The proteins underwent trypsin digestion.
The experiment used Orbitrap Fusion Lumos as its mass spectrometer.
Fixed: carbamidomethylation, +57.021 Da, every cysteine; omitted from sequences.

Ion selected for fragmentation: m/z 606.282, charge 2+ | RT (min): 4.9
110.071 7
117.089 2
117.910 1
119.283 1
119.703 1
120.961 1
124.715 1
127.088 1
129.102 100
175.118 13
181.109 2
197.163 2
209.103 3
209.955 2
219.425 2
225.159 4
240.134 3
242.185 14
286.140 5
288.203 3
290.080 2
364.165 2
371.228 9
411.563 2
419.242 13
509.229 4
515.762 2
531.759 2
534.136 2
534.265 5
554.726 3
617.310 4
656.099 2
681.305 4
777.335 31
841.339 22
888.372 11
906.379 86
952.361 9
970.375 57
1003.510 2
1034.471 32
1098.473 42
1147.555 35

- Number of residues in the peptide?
  Length: 9 residues.

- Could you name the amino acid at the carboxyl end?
  R, arginine.

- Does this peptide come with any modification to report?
  Modified: yes (oxidation on M5).

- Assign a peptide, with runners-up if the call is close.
  LKECM(ox)DMLR
How sure: almost certain

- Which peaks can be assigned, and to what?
  175.118 y1, 225.159 b2-NH3, 242.185 b2, 288.203 y2, 371.228 b3, 419.242 y3, 534.265 y4, 617.310 y5-CH4SO, 681.305 y5, 777.335 y6-CH4SO, 841.339 y6, 906.379 y7-CH4SO, 952.361 y7-H2O, 970.375 y7, 1034.471 y8-CH4SO, 1098.473 y8

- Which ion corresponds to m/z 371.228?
  The peak at m/z 371.228 is b3: the first 3 residues (LKE), charge 1+.